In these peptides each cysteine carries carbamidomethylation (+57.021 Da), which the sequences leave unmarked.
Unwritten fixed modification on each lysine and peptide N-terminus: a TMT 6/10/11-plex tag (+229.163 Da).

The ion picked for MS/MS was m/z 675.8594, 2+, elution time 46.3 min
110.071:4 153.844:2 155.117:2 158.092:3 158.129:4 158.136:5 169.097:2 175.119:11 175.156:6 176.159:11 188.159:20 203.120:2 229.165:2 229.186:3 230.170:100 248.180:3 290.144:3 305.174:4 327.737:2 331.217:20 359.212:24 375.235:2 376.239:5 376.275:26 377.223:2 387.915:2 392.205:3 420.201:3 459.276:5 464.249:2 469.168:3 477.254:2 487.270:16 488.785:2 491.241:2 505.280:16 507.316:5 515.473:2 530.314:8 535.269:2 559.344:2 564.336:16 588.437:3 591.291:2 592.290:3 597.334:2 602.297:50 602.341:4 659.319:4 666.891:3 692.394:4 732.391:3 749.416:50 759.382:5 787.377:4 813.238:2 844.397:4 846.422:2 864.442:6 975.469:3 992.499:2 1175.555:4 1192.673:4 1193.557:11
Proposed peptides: {"EQDGQGMK": "secure"}
PTMs: only the fixed ones | Precursor mass error: +2.0 ppm | Cleavages seen: 7 of 7 | Source protein: Protein unc-93 homolog B1 (UNC93B1, Q9H1C4) | Order taken from the database: none
What each peak is: 230.170 [whole tag], 749.416 [y5], 602.297 [b3], 376.275 [y1], 359.212 [b1], 331.217 [a1], 487.270 [b2], 564.336 [y3], 864.442 [y6], 759.382 [a5], 459.276 [a2], 507.316 [y2], 692.394 [y4], 787.377 [b5], 659.319 [b4], 844.397 [b6], 975.469 [y7-NH3], 732.391 [y5-NH3], 992.499 [y7]

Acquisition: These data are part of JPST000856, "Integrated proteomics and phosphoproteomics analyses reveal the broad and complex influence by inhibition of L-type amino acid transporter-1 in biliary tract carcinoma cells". Organism(s): Homo sapiens. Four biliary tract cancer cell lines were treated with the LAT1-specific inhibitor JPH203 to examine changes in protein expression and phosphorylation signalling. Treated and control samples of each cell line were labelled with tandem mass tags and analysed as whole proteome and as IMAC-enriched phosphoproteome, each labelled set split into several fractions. Recorded for this sample: strain: KKU-213; material: biliary tract cancer cells; extract: whole proteome. Digestion protease: trypsin. The mass spectrometer used for acquisition was Q Exactive.